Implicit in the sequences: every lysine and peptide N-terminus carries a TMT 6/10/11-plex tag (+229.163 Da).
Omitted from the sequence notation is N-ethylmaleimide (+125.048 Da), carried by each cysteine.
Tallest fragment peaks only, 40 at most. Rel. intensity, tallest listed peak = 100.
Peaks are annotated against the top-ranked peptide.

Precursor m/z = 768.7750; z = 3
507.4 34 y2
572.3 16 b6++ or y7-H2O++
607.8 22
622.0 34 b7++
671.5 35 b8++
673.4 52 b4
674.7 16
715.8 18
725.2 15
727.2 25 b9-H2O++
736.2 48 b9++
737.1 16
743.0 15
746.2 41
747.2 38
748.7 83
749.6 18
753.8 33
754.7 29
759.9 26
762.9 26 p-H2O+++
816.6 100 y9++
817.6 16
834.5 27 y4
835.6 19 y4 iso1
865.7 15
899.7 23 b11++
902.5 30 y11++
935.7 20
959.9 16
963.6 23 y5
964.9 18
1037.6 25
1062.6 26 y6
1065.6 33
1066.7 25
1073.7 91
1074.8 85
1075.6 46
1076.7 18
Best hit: RDGDKLVVECVMK [0.99]
PTMs: only the fixed ones; Chemical formula: C92[13C]12H177N22[15N]3O28S2; Calculated monoisotopic mass: 2303.2950 Da; Precursor mass error: +3.5 ppm; Share of listed intensity explained: 40%; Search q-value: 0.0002; Protein: Fatty acid-binding protein, adipocyte (Fabp4, P04117); Protein's organism: Mus musculus; Neutral mass: 2303.303 Da; Residues whose order the peaks leave open: R1-D2, G3-D4, K5-V7, C10-V11, M12-K13

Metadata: The sample originates from Mus musculus. Digest: trypsin. The spectra come from LTQ Orbitrap Velos, and fragmentation was by CID. Fragment tolerance: 0.5 m/z.